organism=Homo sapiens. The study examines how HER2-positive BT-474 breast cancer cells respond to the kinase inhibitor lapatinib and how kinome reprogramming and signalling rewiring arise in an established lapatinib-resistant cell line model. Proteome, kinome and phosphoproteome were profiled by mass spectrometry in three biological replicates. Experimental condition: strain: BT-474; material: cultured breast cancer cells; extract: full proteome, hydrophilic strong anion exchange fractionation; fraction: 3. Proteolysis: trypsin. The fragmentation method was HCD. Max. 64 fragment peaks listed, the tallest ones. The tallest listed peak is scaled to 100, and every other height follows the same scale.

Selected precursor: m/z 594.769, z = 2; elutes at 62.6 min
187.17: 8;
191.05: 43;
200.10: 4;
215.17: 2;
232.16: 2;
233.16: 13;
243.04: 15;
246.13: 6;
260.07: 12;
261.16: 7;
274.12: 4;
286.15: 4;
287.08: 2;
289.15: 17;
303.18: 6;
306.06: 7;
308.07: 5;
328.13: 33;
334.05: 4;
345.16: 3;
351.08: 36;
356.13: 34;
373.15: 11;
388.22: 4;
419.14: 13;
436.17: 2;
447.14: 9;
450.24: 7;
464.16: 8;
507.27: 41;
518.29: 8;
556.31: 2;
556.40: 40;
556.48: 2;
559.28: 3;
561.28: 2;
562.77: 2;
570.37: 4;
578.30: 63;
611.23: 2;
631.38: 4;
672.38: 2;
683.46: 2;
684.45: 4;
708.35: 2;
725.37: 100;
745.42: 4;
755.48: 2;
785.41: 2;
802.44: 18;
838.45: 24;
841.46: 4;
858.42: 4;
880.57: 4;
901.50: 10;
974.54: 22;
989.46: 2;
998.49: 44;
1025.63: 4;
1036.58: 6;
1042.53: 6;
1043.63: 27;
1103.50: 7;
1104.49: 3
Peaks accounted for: y2 +QR 303.18; y3 +F 450.24; y4 +G 507.27; y5 +A 578.30; y6 +F 725.37; y7 +L 838.45; y8 +C[Carbamidomethyl] 998.49; b1 +[Carbamyl]-M[Oxidation] 191.05; b2 +C[Carbamidomethyl] 351.08; b3 +L 464.16; b4 +F 611.23; y2-NH3 286.15; y5-NH3 561.28; y6-NH3 708.35; b2-CH4SO 287.08; a3 436.17; precursor-CH4SO^2 562.77; int. LF-CO 233.16; int. C[Carbamidomethyl]L-CO 246.13; int. LF 261.16; int. C[Carbamidomethyl]L 274.12
Top candidate: [Carbamyl]-M[Oxidation]C[Carbamidomethyl]LFAGFQR
Chance of being right: 99%
Runners-up: n/a
PTMs: carbamylation on the N-terminus, oxidation on M1 and carbamidomethylation on C2 | Formula: C51H77N15O14S2 | Theoretical neutral mass: 1187.5216 Da | Backbone bonds with an ion: 7 of 8 | Source protein: Heterogeneous nuclear ribonucleoprotein U (HNRNPU, Q00839) | Residues: 593-601 | Precursor neutral mass: 1187.523 Da